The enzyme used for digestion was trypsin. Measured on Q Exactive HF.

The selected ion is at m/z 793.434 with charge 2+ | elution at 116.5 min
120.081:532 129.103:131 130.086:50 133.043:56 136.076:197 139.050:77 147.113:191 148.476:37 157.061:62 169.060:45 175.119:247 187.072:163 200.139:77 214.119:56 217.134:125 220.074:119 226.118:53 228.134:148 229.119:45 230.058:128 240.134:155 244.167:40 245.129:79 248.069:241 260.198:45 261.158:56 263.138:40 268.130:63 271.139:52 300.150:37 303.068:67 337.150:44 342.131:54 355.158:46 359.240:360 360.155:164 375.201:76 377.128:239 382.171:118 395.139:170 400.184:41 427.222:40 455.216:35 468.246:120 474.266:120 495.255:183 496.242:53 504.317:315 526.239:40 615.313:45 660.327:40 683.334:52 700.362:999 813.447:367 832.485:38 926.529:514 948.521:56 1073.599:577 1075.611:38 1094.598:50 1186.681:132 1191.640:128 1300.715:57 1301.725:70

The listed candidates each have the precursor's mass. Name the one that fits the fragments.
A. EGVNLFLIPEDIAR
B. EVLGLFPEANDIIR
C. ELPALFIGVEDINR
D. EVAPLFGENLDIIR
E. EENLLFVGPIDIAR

A - EGVNLFLIPEDIAR.

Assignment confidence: 0.99
Peaks accounted for:
120.081: immonium F
169.060: b_2-H2O
175.119: y_1
187.072: b_2
200.139: internal NL-CO
214.119: internal VN
228.134: internal NL
229.119: internal DI
261.158: internal LF
268.130: b_3-H2O
271.139: internal GVN
300.150: internal DIA
342.131: internal PED
359.240: y_3
375.201: internal NLF
382.171: b_4-H2O
400.184: b_4
455.216: internal IPED
474.266: y_4
495.255: b_5-H2O
496.242: b_5-NH3
683.334: y_6-NH3
700.362: y_6
813.447: y_7
926.529: y_8
1073.599: y_9
1094.598: b_10-H2O
1186.681: y_10
1300.715: y_11
1301.725: y_11 M+1